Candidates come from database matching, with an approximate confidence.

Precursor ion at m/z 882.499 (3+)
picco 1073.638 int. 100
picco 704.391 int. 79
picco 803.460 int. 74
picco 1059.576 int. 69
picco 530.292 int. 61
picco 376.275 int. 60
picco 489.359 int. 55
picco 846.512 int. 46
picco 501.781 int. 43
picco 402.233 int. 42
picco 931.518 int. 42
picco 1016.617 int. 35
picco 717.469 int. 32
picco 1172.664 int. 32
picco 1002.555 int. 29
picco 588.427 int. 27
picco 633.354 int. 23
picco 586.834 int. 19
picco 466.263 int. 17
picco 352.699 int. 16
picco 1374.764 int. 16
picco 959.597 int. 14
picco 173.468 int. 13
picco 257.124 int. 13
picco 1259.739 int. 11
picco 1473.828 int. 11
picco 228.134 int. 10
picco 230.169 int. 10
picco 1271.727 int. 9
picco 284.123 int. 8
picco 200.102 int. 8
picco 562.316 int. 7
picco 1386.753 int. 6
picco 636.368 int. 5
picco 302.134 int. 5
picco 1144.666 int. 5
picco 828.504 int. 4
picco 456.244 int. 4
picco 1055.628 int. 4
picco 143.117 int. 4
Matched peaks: 376.275 y(1)+ +K[TMT6plex], 489.359 y(2)+ +L, 588.427 y(3)+ +V, 717.469 y(4)+ +E, 846.512 y(5)+ +E, 959.597 y(6)+ +L, 1016.617 y(7)+ +G, 1073.638 y(8)+ +G, 1259.739 y(10)+ +SV, 1374.764 y(11)+ +D, 1473.828 y(12)+ +V, 562.316 b(4)+, 633.354 b(5)+ +A, 704.391 b(6)+ +A, 803.460 b(7)+ +V, 931.518 b(8)+ +Q, 1002.555 b(9)+ +A, 1059.576 b(10)+ +G, 1172.664 b(11)+ +I, 1271.727 b(12)+ +V, 1386.753 b(13)+ +D, 828.504 y(5)-H2O+, 1055.628 y(8)-H2O+, 1144.666 a(11)+, 200.102 internal QA, 228.134 internal VQ, 257.124 internal QAG, 284.123 internal VDS-H2O, 302.134 internal VDS, 230.169 cleaved tag
Putative peptide: [TMT6plex]-FGGAAAVQAGIVDSVGGLEEVLK[TMT6plex]
Conf.: 99%
Modifications: a TMT 6/10/11-plex tag on the N-terminus and a TMT 6/10/11-plex tag on K23
Molecular formula: C113[13C]8H199N27[15N]2O36
Matched intensity: 79%
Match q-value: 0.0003
Protein match: Enoyl-CoA hydratase-like protein (CTHT_0007130, G0RYL6)
Residues: 185-207
Order not fixed by the main ion series: F1-A4, S14-V15

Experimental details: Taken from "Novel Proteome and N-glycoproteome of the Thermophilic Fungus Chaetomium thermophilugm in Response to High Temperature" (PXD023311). The sample was sourced from Thermochaetoides thermophila. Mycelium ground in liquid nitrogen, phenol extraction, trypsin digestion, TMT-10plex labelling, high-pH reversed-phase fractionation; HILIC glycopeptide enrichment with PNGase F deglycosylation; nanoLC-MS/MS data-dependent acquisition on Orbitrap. Protease: trypsin. How were the spectra acquired? On Q Exactive Plus, using HCD.